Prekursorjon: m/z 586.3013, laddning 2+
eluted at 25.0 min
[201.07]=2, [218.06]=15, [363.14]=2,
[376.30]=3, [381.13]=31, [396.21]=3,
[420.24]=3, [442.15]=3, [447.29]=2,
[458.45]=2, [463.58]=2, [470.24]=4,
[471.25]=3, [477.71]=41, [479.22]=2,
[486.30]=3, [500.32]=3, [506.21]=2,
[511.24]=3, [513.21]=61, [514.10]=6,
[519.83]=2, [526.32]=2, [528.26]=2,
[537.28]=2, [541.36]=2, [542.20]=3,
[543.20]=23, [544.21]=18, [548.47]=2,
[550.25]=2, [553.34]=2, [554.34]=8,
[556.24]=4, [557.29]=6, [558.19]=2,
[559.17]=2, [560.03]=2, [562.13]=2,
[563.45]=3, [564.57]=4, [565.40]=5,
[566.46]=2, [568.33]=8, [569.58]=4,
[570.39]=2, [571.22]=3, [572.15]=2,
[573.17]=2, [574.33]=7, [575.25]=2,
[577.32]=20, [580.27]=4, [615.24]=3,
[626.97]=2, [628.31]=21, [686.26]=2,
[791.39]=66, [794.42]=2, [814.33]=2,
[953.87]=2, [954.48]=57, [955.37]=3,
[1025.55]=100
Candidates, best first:
#1 [+229.1629]-QQAAYYAQ, confident, 99%
Theoretical neutral mass: 1170.5872 Da | Precursor mass error: +0.7 ppm | Backbone bonds with an ion: 6 of 7 | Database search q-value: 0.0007 | Precursor neutral mass: 1170.588 Da | Order taken from the database: Q1-Q2
What each peak is: 1025.55: b7; 791.39: b5; 954.48: b6; 381.13: y3; 628.31: b4; 577.32: precursor-H2O²⁺; 544.21: y4; 218.06: y2; 557.29: b3; 615.24: y5; 486.30: b2; 955.37: b6 isotope; 558.19: b3 isotope; 201.07: y2-NH3; 363.14: y3-H2O; 686.26: y6

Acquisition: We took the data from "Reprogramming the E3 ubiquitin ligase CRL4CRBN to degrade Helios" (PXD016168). Sample source (organism): Homo sapiens. The sample: run type: fraction series; strain: Jurkat; material: cells; health: T-cell acute lymphoblastic leukemia cell line; time: 4 hours; tmt channels: vehicle (DMSO) x3, ALV1 1 µM, ALV2 1 µM; fraction: 5. Cleaved with trypsin. The spectra come from Orbitrap Fusion Lumos, and fragmentation was by CID. Low-resolution MS/MS; allow 0.5 m/z on fragment masses.